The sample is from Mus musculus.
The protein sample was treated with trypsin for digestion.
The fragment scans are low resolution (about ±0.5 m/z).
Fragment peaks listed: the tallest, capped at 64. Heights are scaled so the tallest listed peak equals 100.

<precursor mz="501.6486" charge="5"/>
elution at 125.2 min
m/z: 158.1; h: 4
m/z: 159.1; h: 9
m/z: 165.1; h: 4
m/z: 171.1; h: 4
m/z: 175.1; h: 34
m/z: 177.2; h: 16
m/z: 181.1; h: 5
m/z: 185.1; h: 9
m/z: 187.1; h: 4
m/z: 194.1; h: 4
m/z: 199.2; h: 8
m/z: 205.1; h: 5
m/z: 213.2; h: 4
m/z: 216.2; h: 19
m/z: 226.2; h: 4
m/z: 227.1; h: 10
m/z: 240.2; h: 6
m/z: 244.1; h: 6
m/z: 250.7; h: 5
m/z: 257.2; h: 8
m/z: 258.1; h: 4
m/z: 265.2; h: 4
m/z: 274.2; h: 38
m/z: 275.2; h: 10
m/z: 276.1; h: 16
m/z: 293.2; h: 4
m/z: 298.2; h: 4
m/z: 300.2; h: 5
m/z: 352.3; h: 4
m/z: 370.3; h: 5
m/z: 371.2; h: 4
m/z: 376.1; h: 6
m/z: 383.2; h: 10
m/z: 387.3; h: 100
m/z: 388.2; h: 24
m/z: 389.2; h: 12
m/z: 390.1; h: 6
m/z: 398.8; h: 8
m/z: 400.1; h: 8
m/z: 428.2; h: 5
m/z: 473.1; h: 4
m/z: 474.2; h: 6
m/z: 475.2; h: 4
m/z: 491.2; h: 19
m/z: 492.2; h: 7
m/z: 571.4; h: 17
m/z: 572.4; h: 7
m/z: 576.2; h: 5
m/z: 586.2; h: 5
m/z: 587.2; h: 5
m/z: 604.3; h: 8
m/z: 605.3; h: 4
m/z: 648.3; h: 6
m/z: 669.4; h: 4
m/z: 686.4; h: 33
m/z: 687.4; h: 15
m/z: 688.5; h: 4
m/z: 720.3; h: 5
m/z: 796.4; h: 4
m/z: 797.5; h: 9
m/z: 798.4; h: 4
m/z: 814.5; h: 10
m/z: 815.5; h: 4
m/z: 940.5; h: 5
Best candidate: TNC[+57.0215]DLYEKLGEYGFQN[+0.9840]AILVR - 95%
Mass error: +0.5 ppm
Explained intensity: 64%
Backbone bonds with an ion: 11 of 20
Source protein: Albumin (Alb, P07724)
Protein positions: 414-434
Organism: Mus musculus
Residues the ladder does not order: T1-N2, Y6-F14
Explained peaks: 158.1 is y1-NH3 | 175.1 is y1 | 194.1 is y3^2+ | 199.2 is b2-NH3 | 216.2 is b2 | 250.7 is y4^2+ | 257.2 is y2-NH3 | 274.2 is y2 | 370.3 is y3-NH3 | 376.1 is b3 | 387.3 is y3 | 388.2 is y3 isotope | 491.2 is b4 | 492.2 is b4 isotope | 571.4 is y5 | 572.4 is y5 isotope | 586.2 is b5-H2O | 587.2 is b5-NH3 | 604.3 is b5 | 605.3 is b5 isotope | 669.4 is y6-NH3 | 686.4 is y6 | 687.4 is y6 isotope | 797.5 is y7-NH3 | 798.4 is y7-NH3 isotope | 814.5 is y7 | 815.5 is y7 isotope